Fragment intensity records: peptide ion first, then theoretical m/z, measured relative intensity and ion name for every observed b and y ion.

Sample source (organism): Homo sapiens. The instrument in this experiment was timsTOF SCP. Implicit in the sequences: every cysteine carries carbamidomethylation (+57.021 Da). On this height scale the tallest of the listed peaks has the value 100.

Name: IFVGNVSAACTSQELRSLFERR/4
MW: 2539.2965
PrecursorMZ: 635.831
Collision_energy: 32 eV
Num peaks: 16
261.160 82 b2
331.220 77 y2
360.228 74 b3
417.250 48 b4
531.293 28 b5
538.820 61 y8^2
603.341 65 y9^2
607.331 22 y4
630.361 23 b6
761.410 100 y12^2
807.447 48 y6
841.426 90 y13^2
876.944 44 y14^2
912.463 63 y15^2
955.979 54 y16^2
1062.534 39 y18^2

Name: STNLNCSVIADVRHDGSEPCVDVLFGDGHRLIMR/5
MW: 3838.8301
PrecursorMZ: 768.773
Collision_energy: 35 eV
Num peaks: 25
303.130 49 b3
306.159 50 y2
416.214 62 b4
419.243 35 y3
441.758 52 y7^2
527.782 54 y9^2
530.257 74 b5
601.317 75 y10^2
657.859 54 y11^2
688.429 27 y5
690.288 67 b6
707.393 51 y12^2
764.906 85 y13^2
777.320 100 b7
784.386 48 b14^2
814.440 71 y14^2
841.899 8 b15^2
882.509 24 y7
894.456 93 y15^2
913.926 54 b17^2
942.982 43 y16^2
989.472 34 b9
997.536 38 y8
1054.557 45 y9
1156.523 39 b21^2

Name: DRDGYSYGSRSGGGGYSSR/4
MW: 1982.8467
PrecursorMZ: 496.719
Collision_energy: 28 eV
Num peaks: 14
262.151 70 y2
347.643 43 b6^2
349.183 100 y3
387.162 58 b3
444.184 43 b4
564.263 46 y12^2
579.252 39 b10^2
607.247 30 b5
645.795 60 y13^2
683.311 39 y7
689.311 89 y14^2
694.279 69 b6
736.811 41 b15^2
1127.519 46 y12